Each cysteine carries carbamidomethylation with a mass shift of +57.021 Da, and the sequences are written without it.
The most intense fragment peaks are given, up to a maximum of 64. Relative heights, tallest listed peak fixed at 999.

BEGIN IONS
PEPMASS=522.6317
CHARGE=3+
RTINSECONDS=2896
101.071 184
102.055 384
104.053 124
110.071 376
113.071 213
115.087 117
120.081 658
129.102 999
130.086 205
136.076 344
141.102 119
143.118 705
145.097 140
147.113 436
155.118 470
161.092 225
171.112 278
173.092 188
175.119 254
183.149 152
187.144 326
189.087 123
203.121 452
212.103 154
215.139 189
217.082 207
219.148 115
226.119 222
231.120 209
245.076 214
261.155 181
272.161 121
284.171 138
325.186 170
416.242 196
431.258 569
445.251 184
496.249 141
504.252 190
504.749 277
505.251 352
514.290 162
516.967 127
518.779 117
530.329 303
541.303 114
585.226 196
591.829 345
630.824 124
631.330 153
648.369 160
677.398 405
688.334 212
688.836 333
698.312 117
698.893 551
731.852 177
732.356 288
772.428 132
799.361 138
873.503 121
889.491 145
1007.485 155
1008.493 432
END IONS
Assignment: APKHPSTGLFVGLNK (90%)
Mods: none | Intensity explained: 31% | Bonds covered: 5 of 14 | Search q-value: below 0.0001 | Observed mass: 1564.873 Da
Peak annotations: 110.071 H immonium | 120.081 F immonium | 129.102 y1-H2O | 130.086 y1-NH3 | 141.102 a2 | 147.113 y1 | 261.155 y2 | 272.161 int TGL | 416.242 b4-H2O | 431.258 y4 | 445.251 b9^2 | 518.779 b10^2 | 530.329 y5 | 677.398 y6 | 889.491 b9

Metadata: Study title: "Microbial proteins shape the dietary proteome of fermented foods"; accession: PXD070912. Sample conditions: material: tempeh; extract: SDS lysate, S-Trap tryptic peptides. The proteins underwent trypsin digestion. Instrument and fragmentation method: Orbitrap Exploris 480, HCD.